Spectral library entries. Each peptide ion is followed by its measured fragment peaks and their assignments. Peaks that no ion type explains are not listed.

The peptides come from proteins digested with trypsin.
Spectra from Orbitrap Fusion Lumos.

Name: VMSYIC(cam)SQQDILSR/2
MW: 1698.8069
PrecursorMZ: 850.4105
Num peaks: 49
104.053 2 Imm-M
133.043 2 Imm-C(cam)
136.076 11 Imm-Y
175.119 7 y1
201.068 1 MS-H2O internal
203.121 28 a2
219.079 3 MS internal
223.107 13 SY-CO internal
231.116 19 b2
245.124 2 y2-NH3
248.070 1 C(cam)S internal
249.159 5 YI-CO internal
251.102 13 SY internal
262.151 12 y2
274.122 3 IC(cam) internal
277.154 2 YI internal
300.137 21 b3-H2O
318.148 16 b3
346.176 2 SYI-H2O internal
357.177 1 QDI internal
358.117 1 C(cam)SQ-H2O internal
364.133 9 MSY-H2O internal
364.187 7 SYI internal
375.234 14 y3
376.129 2 C(cam)SQ internal
382.142 7 MSY internal
437.187 1 YIC(cam) internal
453.216 5 a4
459.180 2 SQQD internal
463.196 8 b4-H2O
481.213 2 b4
488.319 23 y4
495.224 3 MSYI internal
504.184 1 C(cam)SQQ internal
603.346 10 y5
731.404 8 y6
842.440 4 y7-NH3
859.463 12 y7
928.486 1 y8-H2O
929.473 3 y8-NH3
946.494 44 y8
1088.517 2 y9-H2O
1089.504 12 y9-NH3
1106.524 100 y9
1202.589 2 y10-NH3
1219.608 44 y10
1382.671 12 y11
1451.683 3 y12-H2O
1469.703 28 y12
Confidence: very strong